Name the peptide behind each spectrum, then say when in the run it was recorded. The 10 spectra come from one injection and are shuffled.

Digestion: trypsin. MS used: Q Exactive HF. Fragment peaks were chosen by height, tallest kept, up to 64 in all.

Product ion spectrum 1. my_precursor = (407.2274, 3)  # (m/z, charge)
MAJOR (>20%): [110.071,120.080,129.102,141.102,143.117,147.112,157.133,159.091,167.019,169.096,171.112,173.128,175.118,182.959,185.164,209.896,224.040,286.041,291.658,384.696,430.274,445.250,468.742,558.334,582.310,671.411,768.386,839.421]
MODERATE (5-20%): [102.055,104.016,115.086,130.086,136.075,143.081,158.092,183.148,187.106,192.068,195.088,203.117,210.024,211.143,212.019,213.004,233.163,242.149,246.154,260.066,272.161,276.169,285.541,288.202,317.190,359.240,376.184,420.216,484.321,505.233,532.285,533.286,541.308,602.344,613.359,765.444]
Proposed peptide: AVLPAWHQAAR
ID confidence: firm
Peak annotations: {"a2": 143.117, "y5": 582.310, "y8++": 468.742, "y1": 175.118, "b2": 171.112, "y6": 768.386, "immonium H": 110.071, "immonium W": 159.091, "y4": 445.250, "y5++": 291.658, "PA internal": 169.096, "PA-CO internal": 141.102, "y7": 839.421, "y6++": 384.696, "y6-NH3++": 376.184, "y7++": 420.216, "LP internal": 211.143, "y3": 317.190, "AA-CO internal": 115.086, "LP-CO internal": 183.148, "y2": 246.154, "AA internal": 143.081, "y1-NH3": 158.092}
RT (min): 29.1

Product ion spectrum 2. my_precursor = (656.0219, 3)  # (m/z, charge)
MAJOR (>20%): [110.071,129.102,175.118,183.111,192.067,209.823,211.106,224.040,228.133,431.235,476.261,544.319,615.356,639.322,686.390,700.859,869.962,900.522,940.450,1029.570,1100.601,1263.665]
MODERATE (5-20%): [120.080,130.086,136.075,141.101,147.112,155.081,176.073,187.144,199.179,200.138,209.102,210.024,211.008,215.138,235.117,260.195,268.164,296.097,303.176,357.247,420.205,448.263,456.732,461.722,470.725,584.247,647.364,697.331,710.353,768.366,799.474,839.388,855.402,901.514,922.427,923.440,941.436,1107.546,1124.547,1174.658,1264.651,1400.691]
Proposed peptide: INPGLAHYAETIAALQQR
ID confidence: firm
Peak annotations: {"y6": 686.390, "y5": 615.356, "y16++": 869.962, "immonium H": 110.071, "b2": 228.133, "y10": 1100.601, "y4": 544.319, "y11": 1263.665, "y1": 175.118, "y3": 431.235, "PGLAH internal": 476.261, "y8": 900.522, "b2-NH3": 211.106, "y9": 1029.570, "PGLAHY internal": 639.322, "y12++": 700.859, "immonium Y": 136.075, "y7": 799.474, "a2": 200.138, "PGL internal": 268.164, "TI-CO internal": 187.144, "y2": 303.176, "TI internal": 215.138, "PG internal": 155.081, "AH internal": 209.102}
RT (min): 45.3

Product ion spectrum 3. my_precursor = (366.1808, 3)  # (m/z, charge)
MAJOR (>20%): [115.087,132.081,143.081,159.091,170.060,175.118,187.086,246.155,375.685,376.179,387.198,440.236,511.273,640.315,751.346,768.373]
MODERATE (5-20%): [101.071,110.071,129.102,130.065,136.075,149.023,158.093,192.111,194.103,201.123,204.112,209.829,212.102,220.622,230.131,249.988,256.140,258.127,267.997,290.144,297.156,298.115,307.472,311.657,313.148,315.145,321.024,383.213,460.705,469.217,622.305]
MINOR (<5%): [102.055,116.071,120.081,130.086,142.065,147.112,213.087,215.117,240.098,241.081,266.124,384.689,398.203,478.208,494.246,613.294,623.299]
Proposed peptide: AAWQEAGHAR
ID confidence: firm
Peak annotations: {"immonium W": 159.091, "a2": 115.087, "y7-NH3++": 376.179, "y6": 640.315, "y1": 175.118, "y7-H2O++": 375.685, "y5": 511.273, "y7": 768.373, "y4": 440.236, "y7-NH3": 751.346, "y2": 246.155, "b2": 143.081, "immonium H": 110.071, "y8-NH3++": 469.217, "y5++": 256.140, "y6-H2O++": 311.657, "y3++": 192.111, "y3": 383.213, "y4++": 220.622, "WQ internal": 315.145, "immonium Q": 101.071, "y6-H2O": 622.305, "y1-NH3": 158.093, "y5-NH3": 494.246, "AGH internal": 266.124, "immonium E": 102.055, "y7++": 384.689}
RT (min): 19.0

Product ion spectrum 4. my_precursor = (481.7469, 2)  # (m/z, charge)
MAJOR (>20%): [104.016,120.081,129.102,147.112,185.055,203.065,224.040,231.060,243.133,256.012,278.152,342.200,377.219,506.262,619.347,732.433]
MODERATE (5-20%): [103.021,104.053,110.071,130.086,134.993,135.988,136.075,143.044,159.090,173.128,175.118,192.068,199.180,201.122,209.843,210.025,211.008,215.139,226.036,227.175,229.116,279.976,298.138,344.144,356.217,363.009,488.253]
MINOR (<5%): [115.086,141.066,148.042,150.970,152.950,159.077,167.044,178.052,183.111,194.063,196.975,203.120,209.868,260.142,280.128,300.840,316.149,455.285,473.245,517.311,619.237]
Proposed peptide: DDIIEVMK
ID confidence: firm
Peak annotations: {"y5": 619.347, "y2": 278.152, "y1": 147.112, "a2": 203.065, "y4": 506.262, "y3": 377.219, "y1-H2O": 129.102, "b2": 231.060, "DII internal": 342.200, "y6": 732.433, "IIE internal": 356.217, "y1-NH3": 130.086, "y4-H2O": 488.253, "b3": 344.144, "immonium M": 104.053, "IIEV internal": 455.285, "a3": 316.149, "y2-H2O": 260.142}
RT (min): 39.1

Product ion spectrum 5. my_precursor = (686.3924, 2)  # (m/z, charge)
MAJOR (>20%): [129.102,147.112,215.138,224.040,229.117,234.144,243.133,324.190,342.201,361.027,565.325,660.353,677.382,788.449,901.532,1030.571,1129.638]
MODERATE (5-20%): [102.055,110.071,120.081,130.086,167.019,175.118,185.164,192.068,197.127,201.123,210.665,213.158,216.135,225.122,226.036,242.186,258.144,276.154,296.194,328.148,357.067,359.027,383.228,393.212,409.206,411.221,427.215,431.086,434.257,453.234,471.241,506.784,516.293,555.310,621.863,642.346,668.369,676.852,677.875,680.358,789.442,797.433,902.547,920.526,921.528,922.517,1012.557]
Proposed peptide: ELVELKPETVSK
ID confidence: firm
Peak annotations: {"y6": 660.353, "a2": 215.138, "y1-H2O": 129.102, "b2": 243.133, "y2": 234.144, "y9": 1030.571, "y7": 788.449, "y10++": 565.325, "y1": 147.112, "VE internal": 229.117, "y8": 901.532, "b3": 342.201, "precursor-H2O++": 677.382, "b3-H2O": 324.190, "y10": 1129.638, "b4-H2O": 453.234, "b2-H2O": 225.122, "b4": 471.241, "y6-H2O": 642.346, "TV internal": 201.123, "LK internal": 242.186, "y1-NH3": 130.086, "y4": 434.257, "PETV internal": 427.215, "LV-CO internal": 185.164, "PET internal": 328.148, "y9-H2O++": 506.784, "y2-H2O": 216.135, "LV internal": 213.158, "y9-H2O": 1012.557, "y11++": 621.863, "precursor-NH3++": 677.875, "a1": 102.055}
RT (min): 28.9

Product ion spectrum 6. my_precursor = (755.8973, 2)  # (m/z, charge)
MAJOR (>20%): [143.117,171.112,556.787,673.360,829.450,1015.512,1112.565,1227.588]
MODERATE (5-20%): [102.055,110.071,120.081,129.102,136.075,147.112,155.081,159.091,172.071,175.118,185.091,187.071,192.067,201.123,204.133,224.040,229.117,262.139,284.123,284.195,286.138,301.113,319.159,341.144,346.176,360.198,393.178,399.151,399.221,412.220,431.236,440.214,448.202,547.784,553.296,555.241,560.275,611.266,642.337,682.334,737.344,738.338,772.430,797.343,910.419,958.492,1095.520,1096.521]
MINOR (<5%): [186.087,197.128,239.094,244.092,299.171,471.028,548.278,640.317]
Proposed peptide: GLIDPGEGVLEAANR
ID confidence: firm
Peak annotations: {"y11": 1112.565, "y11++": 556.787, "a2": 143.117, "y8": 829.450, "y6": 673.360, "b2": 171.112, "y10": 1015.512, "y12": 1227.588, "y4": 431.236, "y5": 560.275, "PGE internal": 284.123, "ID internal": 229.117, "y1": 175.118, "GE internal": 187.071, "PG internal": 155.081, "y9": 958.492, "PGEG internal": 341.144, "b3": 284.195, "PGEGV internal": 440.214, "EGV internal": 286.138, "y3": 360.198, "b4": 399.221, "y11-H2O++": 547.784, "b7": 682.334, "y7": 772.430, "ID-CO internal": 201.123, "immonium E": 102.055, "DPGE internal": 399.151, "b6": 553.296, "AN internal": 186.087, "GEG internal": 244.092, "y11-NH3++": 548.278}
Apparently also in the isolation window: GGGELGQLWYEDGK (2+, m/z 754.86): y1 147.112, b3 172.071, y2 204.133, b4 301.113, y3 319.159, y4 448.202, y5 611.266, y6 797.343
RT (min): 43.4

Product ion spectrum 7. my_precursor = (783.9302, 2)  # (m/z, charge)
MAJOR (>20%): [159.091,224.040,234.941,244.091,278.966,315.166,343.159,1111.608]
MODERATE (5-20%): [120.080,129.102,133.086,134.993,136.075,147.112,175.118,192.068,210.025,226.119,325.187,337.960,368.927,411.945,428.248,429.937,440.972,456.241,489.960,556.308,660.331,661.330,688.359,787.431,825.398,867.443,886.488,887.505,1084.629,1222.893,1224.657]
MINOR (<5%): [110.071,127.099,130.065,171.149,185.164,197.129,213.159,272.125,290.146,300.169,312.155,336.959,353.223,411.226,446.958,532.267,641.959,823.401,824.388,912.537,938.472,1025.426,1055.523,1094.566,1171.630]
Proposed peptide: AGDVIPQVVGVLEDR
ID confidence: firm
Peak annotations: {"y10": 1111.608, "b4": 343.159, "a4": 315.166, "b3": 244.091, "y1": 175.118, "y10++": 556.308, "y7": 787.431, "y6": 688.359, "a5": 428.248, "PQV internal": 325.187, "y8": 886.488, "b5": 456.241, "y4": 532.267, "y2": 290.146, "y10-NH3": 1094.566}
RT (min): 52.7

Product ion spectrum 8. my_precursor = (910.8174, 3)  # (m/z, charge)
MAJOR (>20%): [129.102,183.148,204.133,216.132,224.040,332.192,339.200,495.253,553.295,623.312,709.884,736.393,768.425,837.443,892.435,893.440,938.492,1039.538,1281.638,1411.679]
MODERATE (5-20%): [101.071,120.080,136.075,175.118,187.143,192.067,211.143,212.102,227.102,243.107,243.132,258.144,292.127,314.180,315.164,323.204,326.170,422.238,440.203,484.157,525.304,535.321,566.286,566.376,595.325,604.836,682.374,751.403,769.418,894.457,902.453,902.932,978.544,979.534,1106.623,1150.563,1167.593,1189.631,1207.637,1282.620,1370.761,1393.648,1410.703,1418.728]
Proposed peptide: SKPIDNLPLQTIENQTTTLGAYQGK
ID confidence: firm
Peak annotations: {"y6": 623.312, "y1-H2O": 129.102, "y9": 938.492, "y4": 495.253, "y10": 1039.538, "y7": 736.393, "y8": 837.443, "PIDNL internal": 553.295, "b7": 768.425, "y2": 204.133, "PLQ internal": 339.200, "b2": 216.132, "y3": 332.192, "PI-CO internal": 183.148, "y12": 1281.638, "y3-NH3": 315.164, "PI internal": 211.143, "b10": 1106.623, "b9": 978.544, "b11-H2O++": 595.325, "immonium Q": 101.071, "y11": 1167.593, "PID internal": 326.170, "immonium Y": 136.075, "y5": 566.286, "NQ internal": 243.107, "b7-NH3": 751.403, "YQ internal": 292.127, "y13-NH3": 1393.648, "PLQTIE internal": 682.374, "y3-H2O": 314.180, "IE internal": 243.132, "y11-NH3": 1150.563}
RT (min): 46.4

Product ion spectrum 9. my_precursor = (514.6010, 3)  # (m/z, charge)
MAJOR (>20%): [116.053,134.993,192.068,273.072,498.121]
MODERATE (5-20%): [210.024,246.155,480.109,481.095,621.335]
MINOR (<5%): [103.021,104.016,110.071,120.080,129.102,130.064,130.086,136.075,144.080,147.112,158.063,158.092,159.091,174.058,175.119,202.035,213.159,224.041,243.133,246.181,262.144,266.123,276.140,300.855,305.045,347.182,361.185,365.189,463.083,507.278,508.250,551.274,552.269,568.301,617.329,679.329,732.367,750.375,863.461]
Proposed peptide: HQVWQIEIFDAR
ID confidence: firm
Peak annotations: {"y2": 246.155, "y5": 621.335, "immonium H": 110.071, "immonium F": 120.080, "b5": 679.329, "y6": 750.375, "y1": 175.119, "b2": 266.123, "b3": 365.189, "y4": 508.250, "immonium W": 159.091, "b4": 551.274, "y7": 863.461, "y3": 361.185, "y1-NH3": 158.092, "b3-H2O": 347.182, "b4++": 276.140, "y6-H2O": 732.367}
RT (min): 47.4

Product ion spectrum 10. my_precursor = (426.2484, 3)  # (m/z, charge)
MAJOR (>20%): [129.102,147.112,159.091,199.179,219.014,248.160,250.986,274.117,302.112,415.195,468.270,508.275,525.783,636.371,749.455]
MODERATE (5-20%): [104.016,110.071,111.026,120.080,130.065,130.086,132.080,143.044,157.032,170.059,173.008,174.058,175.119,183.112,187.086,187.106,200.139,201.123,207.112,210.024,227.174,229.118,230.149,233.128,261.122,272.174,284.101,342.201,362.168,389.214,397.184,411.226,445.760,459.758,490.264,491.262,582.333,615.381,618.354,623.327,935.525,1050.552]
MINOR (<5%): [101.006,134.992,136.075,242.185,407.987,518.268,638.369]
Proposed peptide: ILDWIKPYTK
ID confidence: firm
Peak annotations: {"y4": 508.275, "immonium W": 159.091, "y1-H2O": 129.102, "y5": 636.371, "DW internal": 302.112, "a2": 199.179, "DW-CO internal": 274.117, "y6": 749.455, "y2": 248.160, "y1": 147.112, "y7++": 468.270, "y8++": 525.783, "LDW internal": 415.195, "y1-NH3": 130.086, "y4-H2O": 490.264, "LD internal": 229.118, "PYT internal": 362.168, "y7": 935.525, "LD-CO internal": 201.123, "y5-H2O": 618.354, "y3": 411.226, "y2-H2O": 230.149, "PY internal": 261.122, "y7-NH3++": 459.758, "b3": 342.201, "y8": 1050.552, "PY-CO internal": 233.128, "b2": 227.174, "KPY internal": 389.214, "IK internal": 242.185, "immonium Y": 136.075}
RT (min): 42.5